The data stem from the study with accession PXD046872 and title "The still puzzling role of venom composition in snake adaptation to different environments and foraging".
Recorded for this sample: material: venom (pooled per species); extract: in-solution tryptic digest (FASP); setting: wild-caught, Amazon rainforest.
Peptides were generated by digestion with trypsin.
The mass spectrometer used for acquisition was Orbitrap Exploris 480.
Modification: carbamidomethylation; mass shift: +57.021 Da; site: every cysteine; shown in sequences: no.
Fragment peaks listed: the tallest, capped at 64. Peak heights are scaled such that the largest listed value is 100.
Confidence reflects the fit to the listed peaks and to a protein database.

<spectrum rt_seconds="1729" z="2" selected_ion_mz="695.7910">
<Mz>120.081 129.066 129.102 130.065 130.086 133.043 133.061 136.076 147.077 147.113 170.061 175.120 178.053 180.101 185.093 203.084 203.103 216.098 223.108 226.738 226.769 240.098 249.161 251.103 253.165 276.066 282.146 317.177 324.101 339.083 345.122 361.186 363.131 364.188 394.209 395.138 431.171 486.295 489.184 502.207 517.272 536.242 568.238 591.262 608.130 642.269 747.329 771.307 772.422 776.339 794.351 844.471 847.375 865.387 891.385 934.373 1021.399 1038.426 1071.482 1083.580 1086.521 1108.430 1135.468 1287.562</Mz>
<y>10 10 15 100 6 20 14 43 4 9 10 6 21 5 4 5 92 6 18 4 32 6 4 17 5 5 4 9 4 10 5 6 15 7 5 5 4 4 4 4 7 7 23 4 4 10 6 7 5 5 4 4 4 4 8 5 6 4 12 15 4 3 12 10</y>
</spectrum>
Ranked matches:
- SYLAGCAAAYCPS: firm, 99%
Theoretical neutral mass: 1389.5693 Da | Precursor mass error: -1.3 ppm | Source protein: BATXCRISP1 (A0A1L8D673) | Neutral mass: 1389.567 Da | Cleavage: one end was not made by the enzyme
Peak assignments: 133.043: immonium C(cam), 136.076: immonium Y, 185.093: y2-H2O, 203.103: y2, 223.108: a2, 251.103: b2, 345.122: y3-H2O, 363.131: y3, 364.188: b3, 395.138: int AYC, 776.339: b8-H2O, 794.351: b8, 847.375: b9-H2O, 865.387: b9